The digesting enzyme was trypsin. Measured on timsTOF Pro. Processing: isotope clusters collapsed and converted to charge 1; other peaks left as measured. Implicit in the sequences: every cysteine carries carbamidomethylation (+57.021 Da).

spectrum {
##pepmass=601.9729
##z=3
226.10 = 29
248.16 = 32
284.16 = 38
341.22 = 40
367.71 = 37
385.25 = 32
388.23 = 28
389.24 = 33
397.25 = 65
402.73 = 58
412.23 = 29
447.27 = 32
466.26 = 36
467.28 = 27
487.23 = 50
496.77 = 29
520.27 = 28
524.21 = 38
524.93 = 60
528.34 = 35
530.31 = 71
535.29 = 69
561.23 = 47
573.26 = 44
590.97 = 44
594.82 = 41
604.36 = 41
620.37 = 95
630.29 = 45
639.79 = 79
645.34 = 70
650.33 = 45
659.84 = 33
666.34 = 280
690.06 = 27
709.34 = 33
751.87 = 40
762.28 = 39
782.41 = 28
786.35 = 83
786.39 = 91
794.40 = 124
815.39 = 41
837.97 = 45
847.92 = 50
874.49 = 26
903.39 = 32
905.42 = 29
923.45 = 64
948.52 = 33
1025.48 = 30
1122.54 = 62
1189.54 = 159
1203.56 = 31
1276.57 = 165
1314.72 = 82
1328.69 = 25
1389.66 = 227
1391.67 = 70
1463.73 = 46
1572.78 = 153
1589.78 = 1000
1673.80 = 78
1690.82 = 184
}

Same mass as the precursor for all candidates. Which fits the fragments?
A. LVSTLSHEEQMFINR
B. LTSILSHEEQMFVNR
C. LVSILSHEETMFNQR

LTSILSHEEQMFVNR, option B. b and y ions matched in the spectrum: 3 for A, 13 for B and 3 for C.

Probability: 99%
Peak labels: y13 at 1589.78 | y5 at 666.34 | y11 at 1389.66 | y14 at 1690.82 | y10 at 1276.57 | y9 at 1189.54 | y13-17 at 1572.78 | y6 at 794.40 | y13-18^2 at 786.39 | y14-17 at 1673.80 | y4 at 535.29 | b4-18 at 397.25 | y7 at 923.45 | b14^2 at 815.39 | y12^2 at 751.87 | b3-18 at 284.16 | int HEEQ at 524.21 | b7-18^2 at 367.71 | b5 at 528.34 | y7-18 at 905.42 | y3 at 388.23